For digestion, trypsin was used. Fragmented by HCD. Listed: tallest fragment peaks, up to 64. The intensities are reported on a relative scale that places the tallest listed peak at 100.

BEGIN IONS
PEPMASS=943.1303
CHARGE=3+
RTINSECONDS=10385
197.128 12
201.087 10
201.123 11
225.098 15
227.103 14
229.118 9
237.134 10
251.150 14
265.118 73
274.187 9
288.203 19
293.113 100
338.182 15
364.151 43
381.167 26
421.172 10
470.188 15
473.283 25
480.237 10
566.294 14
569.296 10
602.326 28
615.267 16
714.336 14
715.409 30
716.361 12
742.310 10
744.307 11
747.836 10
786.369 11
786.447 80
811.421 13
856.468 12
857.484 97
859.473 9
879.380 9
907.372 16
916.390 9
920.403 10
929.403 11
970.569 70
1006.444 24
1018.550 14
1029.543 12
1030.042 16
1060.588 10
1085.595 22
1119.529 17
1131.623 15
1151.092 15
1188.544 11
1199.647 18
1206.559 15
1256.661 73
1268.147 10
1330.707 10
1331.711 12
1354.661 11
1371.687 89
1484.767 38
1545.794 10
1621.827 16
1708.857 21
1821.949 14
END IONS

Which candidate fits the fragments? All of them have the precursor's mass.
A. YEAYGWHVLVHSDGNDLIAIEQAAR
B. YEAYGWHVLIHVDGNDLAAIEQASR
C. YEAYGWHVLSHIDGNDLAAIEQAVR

C, peptide YEAYGWHVLSHIDGNDLAAIEQAVR. Per candidate, the matched b and y ions number 10 for A, 10 for B and 26 for C.

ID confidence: very high
Fragment ions: b2 (293.113), y8 (857.484), y13 (1371.687), y7 (786.447), y12 (1256.661), a2 (265.118), y9 (970.569), b3 (364.151), y14 (1484.767), y6 (715.409), y5 (602.326), internal-GWH (381.167), y4 (473.283), b8 (1006.444), y10 (1085.595), y16 (1708.857), y11 (1199.647), b9 (1119.529), y19^2+i (1030.042), y15 (1621.827), b7 (907.372), y21^2 (1151.092), b10 (1206.559), internal-SH (225.098), internal-LSH (338.182), y17 (1821.949), internal-HI (251.150), y15^2 (811.421), y19^2 (1029.543), y13-NH3 (1354.661), b10-H2O (1188.544), internal-LS (201.123), b13^2 (786.369), y23^2 (1268.147), internal-EAYG (421.172), internal-EA (201.087), internal-GWHV (480.237), b16-H2O^2 (920.403), internal-HV (237.134), y2 (274.187), internal-ID (229.118), a7 (879.380)